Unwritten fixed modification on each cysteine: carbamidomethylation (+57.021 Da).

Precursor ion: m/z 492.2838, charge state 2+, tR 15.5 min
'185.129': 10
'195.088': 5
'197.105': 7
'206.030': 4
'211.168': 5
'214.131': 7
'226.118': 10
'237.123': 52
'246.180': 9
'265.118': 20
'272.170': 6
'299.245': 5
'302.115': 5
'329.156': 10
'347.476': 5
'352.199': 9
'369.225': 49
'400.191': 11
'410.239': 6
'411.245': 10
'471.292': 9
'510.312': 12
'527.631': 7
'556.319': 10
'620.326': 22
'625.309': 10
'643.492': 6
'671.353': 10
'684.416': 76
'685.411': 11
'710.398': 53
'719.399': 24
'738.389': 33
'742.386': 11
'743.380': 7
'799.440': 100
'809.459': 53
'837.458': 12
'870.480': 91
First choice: LADGRPGAVK [almost certain, 99%]
Molecular formula: C42H74N14O13 | Theoretical neutral mass: 982.5560 Da | Mass error: -3.0 ppm | Backbone bonds with an ion: 6 of 9 | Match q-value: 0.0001 | From protein: Uncharacterized protein (LMXM_33_0560, E9B4M5) | Taxon: Leishmania mexicana | Order taken from the database: G4-R5, P6-A8
Peak annotations:
- 185.129: b2
- 214.131: int. GR
- 226.118: int. PGA
- 246.180: y2
- 329.156: int. DGR
- 400.191: int. ADGR
- 471.292: y5
- 684.416: y7
- 710.398: a8
- 738.389: b8
- 799.440: y8
- 809.459: a9
- 837.458: b9
- 870.480: y9

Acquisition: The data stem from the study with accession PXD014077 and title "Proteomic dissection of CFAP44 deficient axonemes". In terms of species, the sample is from Leishmania mexicana MHOM/GT/2001/U1103. The sample: strain: MHOM/GT/2001/U1103 Cas9 T7; material: flagellar skeletons (axonemes) of promastigotes; genotype: parental (Cas9 T7); extract: detergent- and salt-insoluble flagellar skeleton fraction. Peptides were produced with trypsin as the protease. MS instrument: Q Exactive | fragmentation: HCD.